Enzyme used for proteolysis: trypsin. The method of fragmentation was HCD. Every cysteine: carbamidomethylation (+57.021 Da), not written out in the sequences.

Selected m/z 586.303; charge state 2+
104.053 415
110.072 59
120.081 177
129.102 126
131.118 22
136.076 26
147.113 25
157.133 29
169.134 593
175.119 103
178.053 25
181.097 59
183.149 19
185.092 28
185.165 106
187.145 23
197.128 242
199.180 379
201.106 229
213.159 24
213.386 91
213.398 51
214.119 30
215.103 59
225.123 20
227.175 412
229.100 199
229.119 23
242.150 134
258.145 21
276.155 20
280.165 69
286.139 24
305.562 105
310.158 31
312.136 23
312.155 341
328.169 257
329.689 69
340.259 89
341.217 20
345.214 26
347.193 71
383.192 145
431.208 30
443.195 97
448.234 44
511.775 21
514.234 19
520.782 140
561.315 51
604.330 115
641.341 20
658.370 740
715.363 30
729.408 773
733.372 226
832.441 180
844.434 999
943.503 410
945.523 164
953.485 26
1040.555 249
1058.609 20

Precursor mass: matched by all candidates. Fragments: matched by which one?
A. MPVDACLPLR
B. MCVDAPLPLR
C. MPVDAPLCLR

Final answer: C, MPVDAPLCLR. Count of matched b and y ions: 12 for A, 3 for B and 14 for C.

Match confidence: almost certain
Annotated peaks: y7 = 844.434 | y6 = 729.408 | y5 = 658.370 | int(PV-CO) = 169.134 | imm(M) = 104.053 | y8 = 943.503 | int(PVD) = 312.155 | b3 = 328.169 | y9 = 1040.555 | int(PV) = 197.128 | a2 = 201.106 | b2 = 229.100 | int(PVDA) = 383.192 | y9^2 = 520.782 | y1 = 175.119 | b4 = 443.195 | y5^2 = 329.689 | int(VD) = 215.103 | y4 = 561.315 | y3 = 448.234 | b3-H2O = 310.158 | y3-NH3 = 431.208 | int(VDA) = 286.139 | y9-H2O^2 = 511.775 | y5-NH3 = 641.341 | b5 = 514.234